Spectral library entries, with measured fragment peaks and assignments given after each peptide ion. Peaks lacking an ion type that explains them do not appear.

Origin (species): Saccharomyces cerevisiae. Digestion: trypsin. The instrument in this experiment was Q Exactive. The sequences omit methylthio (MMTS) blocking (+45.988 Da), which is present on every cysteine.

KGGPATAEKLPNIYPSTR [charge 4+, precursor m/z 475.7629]
136.076 649 Imm-Y
175.119 115 y1+
212.103 162 GGP internal
230.630 83 y4++
292.165 52 b7++
325.190 52 LPN internal
363.199 88 y3+
411.236 47 b5+
430.232 78 TAEK internal
442.239 48 y4-H2O+
460.252 999 y4+
565.308 38 b7-H2O+
574.310 86 b12-NH3++
582.823 119 b12++
623.313 87 y5+
639.366 46 b13++
712.357 49 b8+
840.456 40 b9+
935.536 39 b10-H2O+
953.542 74 b10+
ID confidence: 99%